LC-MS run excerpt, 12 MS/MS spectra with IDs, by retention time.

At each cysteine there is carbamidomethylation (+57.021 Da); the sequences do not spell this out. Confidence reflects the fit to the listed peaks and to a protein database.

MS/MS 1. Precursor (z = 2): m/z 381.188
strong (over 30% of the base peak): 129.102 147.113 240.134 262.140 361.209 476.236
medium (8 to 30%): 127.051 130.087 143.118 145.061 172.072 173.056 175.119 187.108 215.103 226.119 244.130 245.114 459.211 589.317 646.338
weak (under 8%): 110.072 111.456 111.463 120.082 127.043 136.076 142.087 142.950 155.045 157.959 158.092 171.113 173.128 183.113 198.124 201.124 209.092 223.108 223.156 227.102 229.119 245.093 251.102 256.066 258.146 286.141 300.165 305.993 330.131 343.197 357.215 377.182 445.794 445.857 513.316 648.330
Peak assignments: 129.102 y1-H2O, 130.087 y1-NH3, 143.118 int GI-CO, 145.061 a2, 147.113 y1, 155.045 b2-H2O, 171.113 int GI, 173.056 b2, 187.108 int DV-CO, 201.124 int ID-CO, 215.103 int DV, 229.119 int ID, 244.130 y2-H2O, 245.114 y2-NH3, 258.146 a3, 262.140 y2, 286.141 b3, 330.131 int DVD, 343.197 y3-H2O, 361.209 y3, 459.211 y4-NH3, 476.236 y4, 589.317 y5, 646.338 y6
Match: N[Deamidated]GIDVDK
Match probability: 0.99
Also possible: none

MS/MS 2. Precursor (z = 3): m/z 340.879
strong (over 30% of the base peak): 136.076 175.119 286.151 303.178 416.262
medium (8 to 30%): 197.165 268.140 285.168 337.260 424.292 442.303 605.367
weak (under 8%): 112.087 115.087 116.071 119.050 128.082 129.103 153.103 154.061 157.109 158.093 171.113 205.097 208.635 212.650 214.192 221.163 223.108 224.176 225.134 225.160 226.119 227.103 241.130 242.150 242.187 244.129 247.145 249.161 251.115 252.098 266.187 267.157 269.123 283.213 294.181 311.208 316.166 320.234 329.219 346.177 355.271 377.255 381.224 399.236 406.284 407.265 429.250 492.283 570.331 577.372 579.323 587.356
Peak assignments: 112.087 imm R-NH3, 136.076 imm Y, 157.109 y1-H2O, 158.093 y1-NH3, 175.119 y1, 208.635 y3(2+), 212.650 b4-H2O(2+), 214.192 a2, 224.176 b2-H2O, 225.160 b2-NH3, 242.150 int IQ, 242.187 b2, 285.168 y2-H2O, 286.151 y2-NH3, 294.181 b5-H2O(2+), 303.178 y2, 337.260 b3-H2O, 355.271 b3, 399.236 y3-NH3, 416.262 y3, 424.292 b4-H2O, 442.303 b4, 577.372 a5, 579.323 y4, 587.356 b5-H2O, 605.367 b5
Match: KLLSYIQR
Match probability: 0.99
Also possible: none

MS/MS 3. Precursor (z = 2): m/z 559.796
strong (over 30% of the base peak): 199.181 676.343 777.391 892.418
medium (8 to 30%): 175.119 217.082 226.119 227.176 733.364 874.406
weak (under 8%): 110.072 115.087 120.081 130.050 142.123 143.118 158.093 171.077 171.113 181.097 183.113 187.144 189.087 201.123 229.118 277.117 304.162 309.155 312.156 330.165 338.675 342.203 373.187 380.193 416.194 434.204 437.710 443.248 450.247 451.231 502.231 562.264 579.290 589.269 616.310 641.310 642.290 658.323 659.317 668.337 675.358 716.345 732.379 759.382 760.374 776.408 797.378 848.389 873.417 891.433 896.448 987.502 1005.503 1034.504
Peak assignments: 120.081 imm F, 158.093 y1-NH3, 175.119 y1, 189.087 int DT-CO, 199.181 a2, 201.123 int ID-CO, 217.082 int DT, 226.119 int PQ, 227.176 b2, 229.118 int ID, 277.117 int FQ[Deamidated], 304.162 y2, 330.165 y5-NH3(2+), 338.675 y5(2+), 342.203 b3, 373.187 int PQF, 380.193 y6-H2O(2+), 434.204 y3-NH3, 437.710 y7-H2O(2+), 443.248 b4, 451.231 y3, 502.231 int PQFQ[Deamidated], 562.264 y4-NH3, 579.290 y4, 659.317 y5-NH3, 676.343 y5, 759.382 y6-H2O, 777.391 y6, 874.406 y7-H2O, 892.418 y7, 1005.503 y8
Match: IIDTPQFQ[Deamidated]R
Match probability: 0.99
Also possible: none

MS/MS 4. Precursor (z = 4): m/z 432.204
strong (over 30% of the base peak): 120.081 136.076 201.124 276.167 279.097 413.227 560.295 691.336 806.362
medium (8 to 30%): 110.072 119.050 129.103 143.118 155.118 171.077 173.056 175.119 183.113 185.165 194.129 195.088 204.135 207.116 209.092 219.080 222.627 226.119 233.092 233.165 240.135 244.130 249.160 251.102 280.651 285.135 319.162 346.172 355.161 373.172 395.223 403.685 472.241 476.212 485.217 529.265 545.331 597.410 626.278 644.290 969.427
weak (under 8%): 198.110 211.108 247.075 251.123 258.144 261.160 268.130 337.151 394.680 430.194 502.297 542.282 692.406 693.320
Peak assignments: 110.072 imm H, 120.081 imm F, 136.076 imm Y, 173.056 int GN[Deamidated], 175.119 y1, 198.110 y3-H2O(2+), 207.116 y3(2+), 219.080 int DM-CO, 226.119 b2-H2O, 240.135 int KE-H2O, 244.130 b2, 247.075 int DM, 251.102 int YD-CO, 258.144 int KE, 276.167 y2, 279.097 int YD, 280.651 y4(2+), 285.135 int FH, 346.172 y5(2+), 355.161 b3-H2O, 373.172 b3, 394.680 y6-H2O(2+), 403.685 y6(2+), 413.227 y3, 472.241 b4, 476.212 y7-H2O(2+), 485.217 y7(2+), 529.265 b5, 542.282 y4-H2O, 560.295 y4, 626.278 b6-H2O, 644.290 b6, 691.336 y5, 806.362 y6, 969.427 y7
Match: DKEVGN[Deamidated]LYDMFHTR
Match probability: 0.99
Also possible: none

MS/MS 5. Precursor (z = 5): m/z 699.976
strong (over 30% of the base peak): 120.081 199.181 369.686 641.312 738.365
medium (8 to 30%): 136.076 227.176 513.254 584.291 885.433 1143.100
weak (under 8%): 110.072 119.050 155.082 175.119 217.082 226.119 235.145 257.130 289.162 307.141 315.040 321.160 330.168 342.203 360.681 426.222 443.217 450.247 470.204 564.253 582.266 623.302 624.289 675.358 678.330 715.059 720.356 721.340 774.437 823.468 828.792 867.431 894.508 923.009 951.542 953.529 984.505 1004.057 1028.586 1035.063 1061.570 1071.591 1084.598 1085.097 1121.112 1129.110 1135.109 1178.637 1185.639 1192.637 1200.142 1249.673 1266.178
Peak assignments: 110.072 imm H, 120.081 imm F, 136.076 imm Y, 155.082 int PG, 175.119 y1, 199.181 a2, 217.082 int DT, 226.119 int PQ, 227.176 b2, 257.130 y4(2+), 289.162 y2, 321.160 y6(2+), 330.168 int IDT, 342.203 b3, 360.681 y7-H2O(2+), 369.686 y7(2+), 426.222 y3, 443.217 y8(2+), 513.254 y4, 564.253 int PGASHN, 584.291 y5, 623.302 y6-H2O, 624.289 y6-NH3, 641.312 y6, 720.356 y7-H2O, 721.340 y7-NH3, 738.365 y7, 867.431 y8-H2O, 885.433 y8, 984.505 y9, 1084.598 b19-NH3(2+), 1085.097 b19-NH3(2+)+i
Match: IIDTPQFQRLRYIKQLGGGYYVFPGASHNR with an M+1 precursor
Match probability: 0.85
Also possible: none

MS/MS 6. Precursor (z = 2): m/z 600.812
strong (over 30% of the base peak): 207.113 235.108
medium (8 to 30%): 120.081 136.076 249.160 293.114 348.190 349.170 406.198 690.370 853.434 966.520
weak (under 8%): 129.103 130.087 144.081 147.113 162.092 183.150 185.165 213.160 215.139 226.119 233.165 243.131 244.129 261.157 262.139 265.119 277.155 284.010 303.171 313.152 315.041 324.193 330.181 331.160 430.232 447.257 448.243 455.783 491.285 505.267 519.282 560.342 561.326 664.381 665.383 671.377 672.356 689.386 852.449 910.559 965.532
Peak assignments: 120.081 imm F, 129.103 y1-H2O, 130.087 y1-NH3, 136.076 imm Y, 147.113 y1, 185.165 int IV-CO, 207.113 a2, 213.160 int IV, 235.108 b2, 244.129 y2-H2O, 249.160 int LY-CO, 262.139 y2, 265.119 int YE-CO, 277.155 int LY, 293.114 int YE, 330.181 b3-H2O, 331.160 y3-H2O, 348.190 b3, 349.170 y3, 406.198 int LYE, 430.232 y4-H2O, 448.243 y4, 505.267 int YEIV, 519.282 int LYEI, 561.326 y5, 672.356 y6-H2O, 690.370 y6, 852.449 b7, 853.434 y7, 966.520 y8
Match: SFLYEIVSN[Deamidated]K
Match probability: 0.99
Also possible: none

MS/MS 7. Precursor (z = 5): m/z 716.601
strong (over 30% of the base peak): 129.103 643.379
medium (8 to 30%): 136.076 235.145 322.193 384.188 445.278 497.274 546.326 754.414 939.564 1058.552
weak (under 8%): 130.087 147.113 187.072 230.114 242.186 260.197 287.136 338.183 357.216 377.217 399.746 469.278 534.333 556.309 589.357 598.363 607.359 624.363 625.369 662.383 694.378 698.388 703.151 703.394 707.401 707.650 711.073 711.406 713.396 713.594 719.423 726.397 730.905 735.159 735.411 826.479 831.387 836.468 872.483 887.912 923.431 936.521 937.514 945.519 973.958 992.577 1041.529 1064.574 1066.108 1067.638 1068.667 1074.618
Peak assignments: 129.103 y1-H2O, 130.087 y1-NH3, 136.076 imm Y, 147.113 y1, 187.072 int DA, 230.114 int TQ, 242.186 b2, 260.197 y2, 287.136 int TGQ, 322.193 y6(2+), 357.216 b3, 377.217 y7-H2O(2+), 384.188 int QPTG, 445.278 y4, 497.274 int PTGQI, 534.333 b9(2+), 546.326 y5, 589.357 b10-H2O(2+), 598.363 b10(2+), 625.369 y6-H2O, 643.379 y6, 711.073 b17(3+), 711.406 b17(3+)+i, 713.396 b6, 719.423 b12(2+), 754.414 y7-NH3, 826.479 b7, 872.483 y8, 939.564 b8, 992.577 b16(2+), 1041.529 y10-NH3, 1058.552 y10, 1064.574 b27(3+), 1066.108 b17(2+)
Match: LKDAREILKQIEYRNLFKYVGETQPTGQIK
Match probability: 0.99
Also possible: none

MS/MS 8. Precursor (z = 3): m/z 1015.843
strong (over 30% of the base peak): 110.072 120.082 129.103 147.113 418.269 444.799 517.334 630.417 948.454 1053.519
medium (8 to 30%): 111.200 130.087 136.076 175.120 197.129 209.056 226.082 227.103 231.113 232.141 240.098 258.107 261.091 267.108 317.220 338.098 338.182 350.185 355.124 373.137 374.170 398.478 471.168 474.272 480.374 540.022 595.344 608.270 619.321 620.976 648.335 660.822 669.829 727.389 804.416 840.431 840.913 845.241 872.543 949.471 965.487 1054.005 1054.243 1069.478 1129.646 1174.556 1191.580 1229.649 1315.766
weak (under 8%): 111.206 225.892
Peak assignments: 110.072 imm H, 120.082 imm F, 129.103 y1-H2O, 130.087 y1-NH3, 147.113 y1, 227.103 int PE, 240.098 int EQ-H2O, 258.107 int EQ, 261.091 int ME, 317.220 y3, 374.170 int PEF, 418.269 y4, 517.334 y5, 619.321 int PIHAEA, 630.417 y6, 660.822 b12-H2O(2+), 669.829 b12(2+), 872.543 y8, 948.454 b9-NH3, 965.487 b9, 1129.646 y10, 1174.556 b11-NH3, 1191.580 b11, 1315.766 y12
Match: QFAPIHAEAPEFMEMSVEQEILVTGIK with an M+1 precursor
Match probability: 0.90
Also possible: none

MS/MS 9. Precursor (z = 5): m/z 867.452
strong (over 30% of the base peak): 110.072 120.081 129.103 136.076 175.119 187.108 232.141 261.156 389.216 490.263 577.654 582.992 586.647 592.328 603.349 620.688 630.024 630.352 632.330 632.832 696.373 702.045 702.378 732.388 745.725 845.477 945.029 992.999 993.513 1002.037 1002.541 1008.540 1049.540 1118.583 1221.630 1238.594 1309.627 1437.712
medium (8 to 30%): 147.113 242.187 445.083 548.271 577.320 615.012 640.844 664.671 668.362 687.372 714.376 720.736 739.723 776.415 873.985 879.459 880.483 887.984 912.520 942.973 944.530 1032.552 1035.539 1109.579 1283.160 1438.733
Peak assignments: 110.072 imm H, 120.081 imm F, 129.103 y1-H2O, 136.076 imm Y, 147.113 y1, 187.108 y2-NH3, 242.187 int LK, 261.156 y3, 389.216 y5, 490.263 y6, 592.328 b15(3+), 603.349 y7, 630.024 b16(3+), 632.330 b10(2+), 632.832 b10(2+)+i, 668.362 b17(3+), 687.372 b11-H2O(2+), 696.373 b11(2+), 702.045 b18(3+), 702.378 b18(3+)+i, 714.376 y8-H2O, 732.388 y8, 745.725 b19(3+), 845.477 y9, 879.459 b15-NH3(2+), 887.984 b15(2+), 944.530 b16(2+), 945.029 b16(2+)+i, 992.999 y19(2+), 993.513 b17-NH3(2+), 1002.037 b17(2+), 1002.541 b17(2+)+i, 1008.540 y10, 1049.540 y20(2+), 1238.594 y12, 1309.627 y13, 1437.712 y14
Match: NSLHRRAYQHKVGNIIDTMITDAFLKADDYIEITGAGGK with an M+1 precursor
Match probability: 0.90
Also possible: none

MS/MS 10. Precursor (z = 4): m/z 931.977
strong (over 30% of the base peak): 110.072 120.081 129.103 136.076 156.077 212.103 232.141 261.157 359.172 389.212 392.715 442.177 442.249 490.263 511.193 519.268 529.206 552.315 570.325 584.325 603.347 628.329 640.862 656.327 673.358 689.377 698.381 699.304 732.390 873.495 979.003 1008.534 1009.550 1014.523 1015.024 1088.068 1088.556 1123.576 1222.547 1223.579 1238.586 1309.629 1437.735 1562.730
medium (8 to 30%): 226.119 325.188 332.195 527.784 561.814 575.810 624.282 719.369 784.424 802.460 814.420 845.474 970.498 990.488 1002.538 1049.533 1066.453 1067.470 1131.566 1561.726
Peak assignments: 110.072 imm H, 120.081 imm F, 129.103 y1-H2O, 136.076 imm Y, 261.157 y3, 332.195 y4, 389.212 y5, 392.715 b6(2+), 442.249 b7(2+), 490.263 y6, 519.268 b4, 527.784 b9(2+), 575.810 b10-NH3(2+), 584.325 b10(2+), 603.347 y7, 628.329 a5, 640.862 b11(2+), 656.327 b5, 689.377 b12-H2O(2+), 698.381 b12(2+), 719.369 y14(2+), 732.390 y8, 784.424 b6, 814.420 b14(2+), 845.474 y9, 970.498 b17-NH3(2+), 979.003 b17(2+), 1008.534 y10, 1014.523 b18(2+), 1015.024 b18(2+)+i, 1049.533 y20(2+), 1088.068 b19(2+), 1123.576 y11, 1238.586 y12, 1309.629 y13, 1437.735 y14
Match: RAYQHKVGNIIDTMITDAFLKADDYIEITGAGGK
Match probability: 0.90
Also possible: none

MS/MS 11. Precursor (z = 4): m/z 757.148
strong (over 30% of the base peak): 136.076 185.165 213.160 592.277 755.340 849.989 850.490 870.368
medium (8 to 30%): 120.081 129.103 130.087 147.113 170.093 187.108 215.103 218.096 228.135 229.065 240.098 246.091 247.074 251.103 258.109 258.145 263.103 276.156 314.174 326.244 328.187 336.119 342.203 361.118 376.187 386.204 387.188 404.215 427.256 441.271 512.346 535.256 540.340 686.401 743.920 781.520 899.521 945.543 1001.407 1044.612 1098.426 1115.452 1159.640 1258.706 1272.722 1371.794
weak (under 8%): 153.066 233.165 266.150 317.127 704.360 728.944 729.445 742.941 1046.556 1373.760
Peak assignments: 120.081 imm F, 129.103 y1-H2O, 130.087 y1-NH3, 136.076 imm Y, 147.113 y1, 185.165 a2, 187.108 int DV-CO, 213.160 b2, 215.103 int DV, 218.096 int NM-CO, 228.135 int IN, 240.098 int QE-H2O, 246.091 int NM, 247.074 int MD, 258.109 int QE, 258.145 y2-H2O, 263.103 int DF, 276.156 y2, 314.174 int VDV, 317.127 int GMQ, 326.244 b3, 328.187 int LDV, 336.119 int DYG, 342.203 int LLD, 361.118 int NMD, 376.187 int DFI, 386.204 y3-H2O, 387.188 y3-NH3, 404.215 y3, 427.256 int IVDV, 441.271 b4, 512.346 a5, 535.256 y4, 540.340 b5, 592.277 y5, 686.401 b12(2+), 742.941 b13(2+), 755.340 y6, 781.520 b7, 849.989 b15(2+), 850.490 b15(2+)+i, 870.368 y7, 899.521 b16(2+), 1001.407 y8, 1098.426 y9-NH3, 1115.452 y9, 1371.794 b12
Match: VLLDVKLKAEDFIVDVINMDYGMQEK
Match probability: 0.99
Also possible: none

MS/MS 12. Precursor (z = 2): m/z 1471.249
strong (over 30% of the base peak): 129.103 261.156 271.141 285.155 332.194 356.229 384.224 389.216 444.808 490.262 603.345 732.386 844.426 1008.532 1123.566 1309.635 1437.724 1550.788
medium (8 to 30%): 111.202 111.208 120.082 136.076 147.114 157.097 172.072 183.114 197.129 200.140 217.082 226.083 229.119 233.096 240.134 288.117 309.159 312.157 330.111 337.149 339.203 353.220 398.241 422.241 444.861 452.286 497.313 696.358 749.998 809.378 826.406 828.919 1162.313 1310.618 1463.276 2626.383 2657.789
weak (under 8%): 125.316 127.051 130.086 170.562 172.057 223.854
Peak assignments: 120.082 imm F, 129.103 a2, 130.086 y1-NH3, 136.076 imm Y, 147.114 y1, 157.097 b2, 172.072 int GN, 200.140 int KA, 217.082 int DT, 229.119 int ID, 233.096 int TM, 261.156 y3, 271.141 b3, 285.155 int GNI, 288.117 int TDA, 332.194 y4, 356.229 a4, 384.224 b4, 389.216 y5, 398.241 int GNII, 490.262 y6, 497.313 b5, 603.345 y7, 696.358 b7-NH3, 732.386 y8, 826.406 b8-H2O, 844.426 b8, 1008.532 y10, 1123.566 y11, 1309.635 y13, 1437.724 y14, 1550.788 y15
Match: VGNIIDTMITDAFLKADDYIEITGAGGK
Match probability: 0.99
Also possible: none

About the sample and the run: Origin (species): Homo sapiens. Peptides were produced with trypsin as the protease. Fragmentation was done with HCD.